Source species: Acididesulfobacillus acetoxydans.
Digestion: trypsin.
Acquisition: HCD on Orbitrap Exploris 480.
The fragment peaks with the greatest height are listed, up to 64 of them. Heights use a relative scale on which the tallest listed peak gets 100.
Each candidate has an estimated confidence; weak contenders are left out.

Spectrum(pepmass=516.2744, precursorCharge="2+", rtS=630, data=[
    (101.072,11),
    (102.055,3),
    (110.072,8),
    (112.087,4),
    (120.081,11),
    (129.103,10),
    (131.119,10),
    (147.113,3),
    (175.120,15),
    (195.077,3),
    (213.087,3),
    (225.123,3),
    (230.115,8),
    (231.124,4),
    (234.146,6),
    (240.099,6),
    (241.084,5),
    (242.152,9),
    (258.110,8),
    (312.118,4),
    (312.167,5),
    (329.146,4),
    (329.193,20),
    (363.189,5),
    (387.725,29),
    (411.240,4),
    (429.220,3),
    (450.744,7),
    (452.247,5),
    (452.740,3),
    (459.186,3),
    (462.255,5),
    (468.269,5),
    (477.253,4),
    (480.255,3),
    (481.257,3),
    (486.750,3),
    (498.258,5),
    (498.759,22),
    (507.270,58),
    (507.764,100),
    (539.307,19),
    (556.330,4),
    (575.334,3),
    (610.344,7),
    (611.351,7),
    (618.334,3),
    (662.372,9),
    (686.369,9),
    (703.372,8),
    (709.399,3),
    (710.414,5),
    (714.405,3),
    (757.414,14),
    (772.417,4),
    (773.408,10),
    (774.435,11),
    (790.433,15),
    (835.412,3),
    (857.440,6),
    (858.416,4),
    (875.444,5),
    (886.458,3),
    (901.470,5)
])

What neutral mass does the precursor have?
Take the m/z, subtract 1.00728, multiply what remains by 2, and you get 1030.534 Da.

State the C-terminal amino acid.
It is arginine (R).

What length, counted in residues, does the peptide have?
The peptide is 9 residues long.

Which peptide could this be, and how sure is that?
QEAFARPGR - 0.99

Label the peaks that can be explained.
a1+ = 101.07, immonium E = 102.06, immonium R-NH3 = 112.09, immonium F = 120.08, y1+ = 175.12, a2+ = 230.12, b2-H2O+ = 240.10, b2-NH3+ = 241.08, b2+ = 258.11, b3-NH3+ = 312.12, y3-NH3+ = 312.17, b3+ = 329.15, y3+ = 329.19, y7++ = 387.73, b8++ = 429.22, y8++ = 452.25, b4-NH3+ = 459.19, y4-NH3+ = 468.27, prec-H2O++ = 507.27, prec-NH3++ = 507.76, y5-NH3+ = 539.31, y5+ = 556.33, y6-NH3+ = 686.37, y7-NH3+ = 757.41, y7+ = 774.44, b8+ = 857.44, y8-NH3+ = 886.46

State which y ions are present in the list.
y1, y3, y5, y7 and y8.

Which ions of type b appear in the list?
b2, b3 and b8.

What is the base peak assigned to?
m/z 507.764 = prec-NH3++; the whole peptide after loss of ammonia.